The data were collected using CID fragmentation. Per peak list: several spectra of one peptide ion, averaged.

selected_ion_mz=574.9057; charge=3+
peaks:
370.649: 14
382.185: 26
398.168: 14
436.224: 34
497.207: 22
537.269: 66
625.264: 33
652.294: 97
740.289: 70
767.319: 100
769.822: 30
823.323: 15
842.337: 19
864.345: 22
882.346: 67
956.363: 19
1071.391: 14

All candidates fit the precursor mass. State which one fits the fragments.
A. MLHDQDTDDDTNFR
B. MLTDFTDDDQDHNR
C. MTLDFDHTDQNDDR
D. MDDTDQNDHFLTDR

Pick A, MLHDQDTDDDTNFR. Counting the matched b and y ions gives 12 for A, 0 for B, 0 for C and 0 for D.

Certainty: 99%
Annotated peaks: {"y6": 767.319, "y5": 652.294, "b6": 740.289, "y7": 882.346, "y4": 537.269, "y3": 436.224, "b5": 625.264, "b3": 382.185, "y7-H2O": 864.345, "b4": 497.207, "b8": 956.363, "b7-H2O": 823.323, "b9": 1071.391, "b6++": 370.649}